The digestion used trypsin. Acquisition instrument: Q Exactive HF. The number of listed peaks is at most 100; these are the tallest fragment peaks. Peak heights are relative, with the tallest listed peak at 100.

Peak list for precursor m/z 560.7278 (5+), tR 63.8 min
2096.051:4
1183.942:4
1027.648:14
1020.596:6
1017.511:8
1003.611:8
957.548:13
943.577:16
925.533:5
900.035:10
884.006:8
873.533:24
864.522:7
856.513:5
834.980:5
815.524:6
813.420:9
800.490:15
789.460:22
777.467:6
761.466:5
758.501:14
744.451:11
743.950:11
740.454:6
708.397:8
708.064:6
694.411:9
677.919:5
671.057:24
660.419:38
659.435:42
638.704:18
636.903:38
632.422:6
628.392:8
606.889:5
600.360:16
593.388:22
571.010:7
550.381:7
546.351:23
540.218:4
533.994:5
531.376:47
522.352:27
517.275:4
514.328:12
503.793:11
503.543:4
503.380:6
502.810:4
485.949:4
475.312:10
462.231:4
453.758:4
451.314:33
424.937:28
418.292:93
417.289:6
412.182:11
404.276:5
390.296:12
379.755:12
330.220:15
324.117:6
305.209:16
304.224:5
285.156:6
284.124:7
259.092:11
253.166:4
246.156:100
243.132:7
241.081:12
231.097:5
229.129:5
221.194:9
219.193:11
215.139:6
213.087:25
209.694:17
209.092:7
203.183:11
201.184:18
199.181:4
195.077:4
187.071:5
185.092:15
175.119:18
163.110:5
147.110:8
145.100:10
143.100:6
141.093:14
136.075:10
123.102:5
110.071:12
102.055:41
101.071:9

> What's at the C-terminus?
Arginine, written R.

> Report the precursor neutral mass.
By the relation M = (m/z − 1.00728) × 5, M is 2798.603 Da.

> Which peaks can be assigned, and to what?
immonium Q 101.071, immonium E 102.055, y1 175.119, internal PD-CO 185.092, internal DA 187.071, internal PD 213.087, internal LE-CO 215.139, y2-NH3 229.129, internal EE-CO 231.097, internal EE-H2O 241.081, internal LE 243.132, y2 246.156, internal EE 259.092, internal PDA 284.124, cleaved tag 305.209, a1 390.296, internal PDAQ 412.182, b1 418.292, y8³⁺ 424.937, a2 503.380, b2 531.376, y11³⁺ 533.994, y13³⁺ 600.360, y8-NH3²⁺ 628.392, a3 632.422, y8²⁺ 636.903, y14³⁺ 638.704, b3 660.419, y15³⁺ 671.057, y9²⁺ 694.411, y10²⁺ 743.950, y10²⁺+i 744.451, a4 761.466, b4 789.460, y11²⁺ 800.490, y12²⁺ 864.522, y13²⁺ 900.035, y14²⁺ 957.548, y6 1003.611

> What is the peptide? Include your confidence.
1) [+304.2054]-LLEEPDAQLVDIRPLK[+304.2054]DAR | near certain
Looks chimeric with: [+304.2054]-AVALVGQFAAK[+304.2054]/3 at m/z 561.68, with y1 451.314, b2 475.312, y2 522.352, b3 546.351, y3 593.388, b4 659.435, y4 740.454, b5 758.501, b6 815.524, y6 925.533, b7 943.577